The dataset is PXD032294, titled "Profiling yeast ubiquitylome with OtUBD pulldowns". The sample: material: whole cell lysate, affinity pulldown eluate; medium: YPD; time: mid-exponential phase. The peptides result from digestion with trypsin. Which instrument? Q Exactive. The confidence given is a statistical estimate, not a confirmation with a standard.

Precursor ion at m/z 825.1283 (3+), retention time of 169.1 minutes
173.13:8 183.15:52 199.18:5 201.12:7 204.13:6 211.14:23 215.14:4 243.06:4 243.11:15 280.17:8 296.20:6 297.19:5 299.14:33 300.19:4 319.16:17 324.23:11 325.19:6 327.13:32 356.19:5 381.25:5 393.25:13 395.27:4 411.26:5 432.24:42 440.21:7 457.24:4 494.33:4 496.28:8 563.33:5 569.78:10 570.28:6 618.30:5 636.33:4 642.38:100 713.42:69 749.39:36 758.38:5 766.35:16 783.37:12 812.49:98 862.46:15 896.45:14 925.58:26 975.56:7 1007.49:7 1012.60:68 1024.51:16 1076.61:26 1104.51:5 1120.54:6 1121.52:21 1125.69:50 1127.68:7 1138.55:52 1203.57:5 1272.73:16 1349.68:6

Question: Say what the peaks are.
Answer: 319.16 (y3 +GDK) | 432.24 (y4 +I) | 642.38 (y6 +PI) | 713.42 (y7 +A) | 812.49 (y8 +V) | 925.58 (y9 +I) | 1012.60 (y10 +S) | 1125.69 (y11 +I) | 327.13 (b2 +YY) | 440.21 (b3 +L) | 783.37 (b6 +TNQ) | 896.45 (b7 +L) | 1024.51 (b8 +Q) | 1138.55 (b9 +N) | 1007.49 (b8-NH3) | 1120.54 (b9-H2O) | 1121.52 (b9-NH3) | 299.14 (a2) | 173.13 (int IS-CO) | 183.15 (int PI-CO) | 201.12 (int IS) | 211.14 (int PI) | 215.14 (int LT) | 243.11 (int NQ) | 300.19 (int SIV) | 324.23 (int PII) | 325.19 (int NPI) | 356.19 (int NQL) | 381.25 (int IVAP) | 395.27 (int APII) | 411.26 (int PIIS) | 457.24 (int LTNQ) | 496.28 (int PIIGD)

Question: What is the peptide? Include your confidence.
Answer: YYLTNQLQNPIISIVAPIIGDK (99%)